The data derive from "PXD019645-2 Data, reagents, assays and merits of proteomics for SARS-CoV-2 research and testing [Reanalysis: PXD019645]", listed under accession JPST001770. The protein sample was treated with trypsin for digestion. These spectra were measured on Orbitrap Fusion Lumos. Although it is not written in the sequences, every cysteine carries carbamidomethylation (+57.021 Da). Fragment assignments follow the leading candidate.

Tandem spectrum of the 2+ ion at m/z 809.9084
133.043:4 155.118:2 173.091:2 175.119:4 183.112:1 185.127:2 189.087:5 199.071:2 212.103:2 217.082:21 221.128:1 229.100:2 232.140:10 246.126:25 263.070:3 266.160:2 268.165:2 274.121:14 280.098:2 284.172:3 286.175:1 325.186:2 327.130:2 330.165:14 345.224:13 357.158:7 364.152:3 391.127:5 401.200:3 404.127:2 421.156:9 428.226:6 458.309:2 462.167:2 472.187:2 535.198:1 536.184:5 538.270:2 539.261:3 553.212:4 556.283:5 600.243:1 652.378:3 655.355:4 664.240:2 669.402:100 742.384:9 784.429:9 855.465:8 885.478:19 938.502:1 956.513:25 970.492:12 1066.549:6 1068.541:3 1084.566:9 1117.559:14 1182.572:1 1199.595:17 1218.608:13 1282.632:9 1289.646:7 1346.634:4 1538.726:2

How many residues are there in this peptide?
Length: 15 residues.

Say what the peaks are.
y2 at 284.172, y4 at 428.226, y5 at 556.283, y6 at 655.355, y7 at 742.384, y8 at 855.465, y9 at 970.492, y10 at 1117.559, y11 at 1218.608, y12 at 1289.646, b2 at 217.082, b3 at 330.165, b4 at 401.200, y2-H2O at 266.160, y5-H2O at 538.270, y5-NH3 at 539.261, b2-H2O at 199.071, a2 at 189.087, internal LAT-H2O at 268.165, internal LAT at 286.175, internal TFD at 364.152

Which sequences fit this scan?
SELATFDLSVQGSHK, very high

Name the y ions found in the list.
y2, y4, y5, y6, y7, y8, y9, y10, y11 and y12.

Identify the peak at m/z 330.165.
For m/z 330.165, the assignment is b3: the first 3 residues (SEL), charge 1+.

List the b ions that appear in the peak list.
b2, b3 and b4.